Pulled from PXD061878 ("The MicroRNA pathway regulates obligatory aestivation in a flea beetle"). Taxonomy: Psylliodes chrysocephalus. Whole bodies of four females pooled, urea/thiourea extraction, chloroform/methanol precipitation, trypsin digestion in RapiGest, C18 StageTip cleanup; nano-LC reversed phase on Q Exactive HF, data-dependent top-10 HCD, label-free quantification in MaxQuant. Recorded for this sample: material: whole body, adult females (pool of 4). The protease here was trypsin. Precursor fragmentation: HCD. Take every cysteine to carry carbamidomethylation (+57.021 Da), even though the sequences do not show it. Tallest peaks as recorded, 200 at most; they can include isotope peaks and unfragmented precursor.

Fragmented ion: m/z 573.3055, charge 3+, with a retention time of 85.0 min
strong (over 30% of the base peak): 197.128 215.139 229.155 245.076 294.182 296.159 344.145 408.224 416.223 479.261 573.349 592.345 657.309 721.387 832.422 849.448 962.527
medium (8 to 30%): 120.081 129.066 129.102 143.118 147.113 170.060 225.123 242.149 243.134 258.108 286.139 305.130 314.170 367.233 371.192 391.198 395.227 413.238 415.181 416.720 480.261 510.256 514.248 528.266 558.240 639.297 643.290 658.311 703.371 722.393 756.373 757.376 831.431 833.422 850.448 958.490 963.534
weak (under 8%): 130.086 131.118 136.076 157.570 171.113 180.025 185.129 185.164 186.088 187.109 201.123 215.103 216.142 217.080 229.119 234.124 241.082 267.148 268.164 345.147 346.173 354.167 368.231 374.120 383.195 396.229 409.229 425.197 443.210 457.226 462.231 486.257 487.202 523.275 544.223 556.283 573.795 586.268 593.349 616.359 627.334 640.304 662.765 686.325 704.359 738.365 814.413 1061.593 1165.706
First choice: EIAVDEVIQELANFK
Match probability: 99%
Close rivals: none close
Mods: none
Elemental formula: C77H124N18O26
Calculated mass: 1716.8934 Da
Precursor mass error: +0.7 ppm
Explained intensity: 80%
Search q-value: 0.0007
Protein match: E3 ubiquitin-protein ligase (PSYICH_LOCUS14504, A0A9P0D814)
Position in protein: 817-831
Protein's organism: Psylliodes chrysocephalus
Neutral mass: 1716.895 Da
Annotated peaks: {"147.113": "y1", "294.182": "y2", "408.224": "y3", "479.261": "y4", "592.345": "y5", "721.387": "y6", "849.448": "y7", "962.527": "y8", "1061.593": "y9", "243.134": "b2", "314.170": "b3", "413.238": "b4", "528.266": "b5", "657.309": "b6", "756.373": "b7", "129.102": "y1-H2O", "130.086": "y1-NH3", "391.198": "y3-NH3", "462.231": "y4-NH3", "703.371": "y6-H2O", "704.359": "y6-NH3", "831.431": "y7-H2O", "832.422": "y7-NH3", "416.223": "y7-H2O^2", "225.123": "b2-H2O", "296.159": "b3-H2O", "395.227": "b4-H2O", "510.256": "b5-H2O", "639.297": "b6-H2O", "738.365": "b7-H2O", "215.139": "a2", "143.118": "AV-CO internal", "171.113": "AV internal", "185.129": "IA internal", "186.088": "AN internal", "187.109": "VD-CO internal", "201.123": "EV-CO internal", "215.103": "VD internal", "217.080": "DE-CO internal", "229.119": "EV internal", "242.149": "IQ internal", "245.076": "DE internal", "258.108": "QE internal", "286.139": "AVD internal", "344.145": "VDE internal", "371.192": "IQE internal", "415.181": "AVDE internal", "443.210": "VDEV internal", "457.226": "DEVI internal", "120.081": "immonium F", "216.142": "a2+i", "345.147": "VDE internal+i", "396.229": "b4-H2O+i", "409.229": "y3+i", "480.261": "y4+i", "593.349": "y5+i", "640.304": "b6-H2O+i", "658.311": "b6+i", "722.393": "y6+i", "757.376": "b7+i", "833.422": "y7-NH3+i", "850.448": "y7+i", "963.534": "y8+i"}